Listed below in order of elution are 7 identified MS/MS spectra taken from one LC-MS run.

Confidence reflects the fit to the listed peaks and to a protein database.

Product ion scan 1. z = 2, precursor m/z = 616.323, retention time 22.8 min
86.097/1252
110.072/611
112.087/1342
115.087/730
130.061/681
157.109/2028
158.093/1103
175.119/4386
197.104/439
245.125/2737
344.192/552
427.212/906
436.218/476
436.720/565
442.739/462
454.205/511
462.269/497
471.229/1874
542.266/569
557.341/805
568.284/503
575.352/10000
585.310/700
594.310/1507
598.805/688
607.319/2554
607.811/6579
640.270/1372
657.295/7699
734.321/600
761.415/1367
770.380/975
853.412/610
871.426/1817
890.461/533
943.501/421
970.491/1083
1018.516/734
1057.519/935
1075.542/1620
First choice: RGGAEADLTVSR
Est. probability: 0.99
Modifications: none
Calculated mass: 1230.6317 Da
Protein's organism: Dicentrarchus labrax
Observed mass: 1230.631 Da
Residues whose order the peaks leave open: G3-A4
Explained peaks: 86.097: L/I immonium | 112.087: R-NH3 immonium | 157.109: y1-H2O | 158.093: y1-NH3 | 175.119: y1 | 197.104: b2-NH3 | 245.125: y2-NH3 | 344.192: y3-NH3 | 427.212: b9-H2O²⁺ | 436.218: b9²⁺ | 454.205: b5-NH3 | 462.269: y4 | 471.229: b5 | 542.266: b6 | 557.341: y5-H2O | 575.352: y5 | 607.319: prec-H2O²⁺ | 607.811: prec-NH3²⁺ | 640.270: b7-NH3 | 657.295: b7 | 761.415: y7 | 770.380: b8 | 853.412: b9-H2O | 871.426: b9 | 890.461: y8 | 970.491: b10 | 1018.516: y10 | 1057.519: b11 | 1075.542: y11

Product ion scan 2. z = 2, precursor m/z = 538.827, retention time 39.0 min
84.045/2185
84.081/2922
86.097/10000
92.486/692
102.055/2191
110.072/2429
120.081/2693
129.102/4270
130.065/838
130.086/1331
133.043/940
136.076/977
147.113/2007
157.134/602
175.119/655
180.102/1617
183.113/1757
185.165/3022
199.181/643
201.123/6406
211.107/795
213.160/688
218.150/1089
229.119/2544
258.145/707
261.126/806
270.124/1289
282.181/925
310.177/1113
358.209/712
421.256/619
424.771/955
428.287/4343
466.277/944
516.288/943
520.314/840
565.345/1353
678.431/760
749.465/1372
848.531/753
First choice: EVVALHPLAK
Est. probability: 0.99
Modifications: none
Calculated mass: 1075.6390 Da
Observed mass: 1075.639 Da
Residues whose order the peaks leave open: E1-V2, P7-L8
Explained peaks: 84.045: E-H2O immonium | 84.081: K-NH3 immonium | 86.097: L/I immonium | 102.055: a1 | 110.072: H immonium | 129.102: y1-H2O | 130.086: y1-NH3 | 147.113: y1 | 201.123: a2 | 211.107: b2-H2O | 218.150: y2 | 229.119: b2 | 282.181: internal PLA | 310.177: b3-H2O | 421.256: internal VALH | 424.771: y8²⁺ | 428.287: y4 | 565.345: y5 | 678.431: y6 | 749.465: y7 | 848.531: y8

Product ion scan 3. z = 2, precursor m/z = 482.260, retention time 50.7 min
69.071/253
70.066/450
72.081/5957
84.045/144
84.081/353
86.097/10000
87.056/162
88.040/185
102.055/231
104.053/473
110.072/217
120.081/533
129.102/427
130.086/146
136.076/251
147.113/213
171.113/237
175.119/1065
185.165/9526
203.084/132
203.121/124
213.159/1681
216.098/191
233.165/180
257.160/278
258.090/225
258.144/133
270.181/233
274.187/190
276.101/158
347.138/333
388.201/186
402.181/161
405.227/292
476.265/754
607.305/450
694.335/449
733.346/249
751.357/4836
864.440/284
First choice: VIGSMAMVR
Est. probability: 0.99
Modifications: none
Calculated mass: 962.5041 Da
Protein's organism: Dicentrarchus labrax
Observed mass: 962.505 Da
Residues whose order the peaks leave open: none
Explained peaks: 72.081: V immonium | 86.097: L/I immonium | 104.053: M immonium | 171.113: internal IG | 175.119: y1 | 185.165: a2 | 203.084: internal MA | 213.159: b2 | 257.160: y2-NH3 | 258.090: internal GSM-H2O | 258.144: internal IGS | 270.181: b3 | 274.187: y2 | 276.101: internal GSM | 347.138: internal GSMA | 388.201: y3-NH3 | 405.227: y3 | 476.265: y4 | 607.305: y5 | 694.335: y6 | 733.346: y7-H2O | 751.357: y7 | 864.440: y8

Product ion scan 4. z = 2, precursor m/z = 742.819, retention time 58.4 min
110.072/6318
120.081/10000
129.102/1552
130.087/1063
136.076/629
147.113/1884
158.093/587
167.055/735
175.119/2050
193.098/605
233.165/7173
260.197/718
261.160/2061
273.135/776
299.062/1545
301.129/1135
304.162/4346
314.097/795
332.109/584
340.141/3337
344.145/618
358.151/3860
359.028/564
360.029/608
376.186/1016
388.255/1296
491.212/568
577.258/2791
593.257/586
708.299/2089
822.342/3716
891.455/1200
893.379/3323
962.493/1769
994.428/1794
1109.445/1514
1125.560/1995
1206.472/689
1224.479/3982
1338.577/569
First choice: FLDDTANMSADER
Est. probability: 0.99
Modifications: none
Calculated mass: 1483.6249 Da
Observed mass: 1483.623 Da
Residues whose order the peaks leave open: F1-L2, S9-D11
Explained peaks: 120.081: F immonium | 158.093: y1-NH3 | 175.119: y1 | 233.165: a2 | 261.160: b2 | 304.162: y2 | 314.097: internal DDT-H2O | 332.109: internal DDT | 344.145: internal LDD | 376.186: b3 | 491.212: b4 | 577.258: y5 | 708.299: y6 | 822.342: y7 | 893.379: y8 | 994.428: y9 | 1109.445: y10 | 1206.472: y11-H2O | 1224.479: y11
Further peaks fit a co-eluting peptide: GYHYATC(cam)LEGALK (2+), giving 147.113: y1 | 260.197: y2 | 358.151: b3 | 388.255: y4 | 891.455: y8 | 962.493: y9 | 1125.560: y10

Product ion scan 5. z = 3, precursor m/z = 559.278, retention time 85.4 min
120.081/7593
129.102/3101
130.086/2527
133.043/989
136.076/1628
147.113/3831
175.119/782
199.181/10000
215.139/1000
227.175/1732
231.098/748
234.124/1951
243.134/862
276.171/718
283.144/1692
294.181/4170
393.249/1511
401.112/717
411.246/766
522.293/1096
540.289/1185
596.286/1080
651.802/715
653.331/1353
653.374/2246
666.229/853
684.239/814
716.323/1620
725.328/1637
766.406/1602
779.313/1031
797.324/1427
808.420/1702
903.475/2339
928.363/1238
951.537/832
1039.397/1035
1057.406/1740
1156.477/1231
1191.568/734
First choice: IIEEC(cam)QHLMEVFK
Est. probability: 0.99
Modifications: carbamidomethylation on C5
Calculated mass: 1674.8109 Da
Observed mass: 1674.812 Da
Residues whose order the peaks leave open: C5-Q6, H7-L8
Explained peaks: 120.081: F immonium | 129.102: y1-H2O | 130.086: y1-NH3 | 133.043: C(cam) immonium | 147.113: y1 | 199.181: a2 | 215.139: internal IE-CO | 227.175: b2 | 243.134: internal IE | 276.171: y2-H2O | 294.181: y2 | 393.249: y3 | 522.293: y4 | 596.286: y9²⁺ | 651.802: y10-H2O²⁺ | 653.331: y5 | 716.323: y11-H2O²⁺ | 725.328: y11²⁺ | 903.475: y7 | 1191.568: y9
Further peaks fit a co-eluting peptide: NFVDSLHQKPINAIIEHVR (4+), giving 175.119: y1 | 411.246: y3 | 540.289: y4 | 653.374: y5 | 951.537: y8

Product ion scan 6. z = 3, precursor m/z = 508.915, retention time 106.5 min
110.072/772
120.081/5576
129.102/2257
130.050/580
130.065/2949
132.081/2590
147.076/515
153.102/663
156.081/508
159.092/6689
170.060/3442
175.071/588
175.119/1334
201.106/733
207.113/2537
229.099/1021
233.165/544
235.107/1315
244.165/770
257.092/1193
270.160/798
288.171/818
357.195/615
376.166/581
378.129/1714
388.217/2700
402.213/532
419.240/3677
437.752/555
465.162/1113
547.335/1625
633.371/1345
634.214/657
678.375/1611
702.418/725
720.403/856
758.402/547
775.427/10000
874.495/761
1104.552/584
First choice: WSFDDVPMKPFR
Est. probability: 0.99
Modifications: none
Calculated mass: 1523.7231 Da
Observed mass: 1523.723 Da
Residues whose order the peaks leave open: W1-F3, P10-F11
Explained peaks: 120.081: F immonium | 159.092: W immonium | 175.119: y1 | 201.106: internal PM-CO | 207.113: internal SF-CO | 229.099: internal PM | 235.107: internal SF | 357.195: internal PMK | 378.129: internal FDD | 388.217: y6²⁺ | 402.213: y3-NH3 | 419.240: y3 | 437.752: y7²⁺ | 465.162: internal SFDD | 547.335: y4 | 678.375: y5 | 758.402: y6-NH3 | 775.427: y6 | 874.495: y7 | 1104.552: y9

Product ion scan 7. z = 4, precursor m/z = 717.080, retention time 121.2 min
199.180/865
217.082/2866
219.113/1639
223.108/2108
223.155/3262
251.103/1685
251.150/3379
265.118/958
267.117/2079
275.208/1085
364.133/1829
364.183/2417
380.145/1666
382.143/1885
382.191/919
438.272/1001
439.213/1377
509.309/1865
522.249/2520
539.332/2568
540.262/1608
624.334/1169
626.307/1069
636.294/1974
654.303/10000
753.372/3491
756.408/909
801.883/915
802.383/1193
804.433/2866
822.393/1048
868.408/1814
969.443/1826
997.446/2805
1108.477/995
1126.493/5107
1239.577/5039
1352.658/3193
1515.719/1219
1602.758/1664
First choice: HIMGTNVSEYMSYLLEEDEDAYKK
Est. probability: 0.99
Modifications: none
Calculated mass: 2864.2885 Da
Observed mass: 2864.291 Da
Residues whose order the peaks leave open: H1-I2, S8-E9, Y10-M11, D18-E19
Explained peaks: 217.082: internal SE | 223.108: internal SY-CO | 223.155: a2 | 251.103: internal SY | 251.150: b2 | 275.208: y2 | 364.133: internal YMS-H2O | 364.183: b3-H2O | 380.145: internal SEY | 382.143: internal YMS | 382.191: b3 | 438.272: y3 | 439.213: b4 | 509.309: y4 | 522.249: b5-H2O | 540.262: b5 | 624.334: y5 | 626.307: a6 | 636.294: b6-H2O | 654.303: b6 | 753.372: b7 | 801.883: y13²⁺ | 802.383: y13²⁺ iso1 | 822.393: b8-H2O | 868.408: y7 | 969.443: b9 | 997.446: y8 | 1108.477: y9-H2O | 1126.493: y9 | 1239.577: y10 | 1352.658: y11 | 1515.719: y12 | 1602.758: y13

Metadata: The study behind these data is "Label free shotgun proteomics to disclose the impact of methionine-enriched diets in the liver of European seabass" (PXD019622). The sample derives from Dicentrarchus labrax. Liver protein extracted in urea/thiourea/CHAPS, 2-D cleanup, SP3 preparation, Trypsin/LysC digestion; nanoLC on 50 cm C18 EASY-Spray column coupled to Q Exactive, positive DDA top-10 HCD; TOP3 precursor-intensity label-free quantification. Sample conditions: material: liver; time: 85 days of feeding. Proteins were cut into peptides with trypsin. MS instrument: Q Exactive.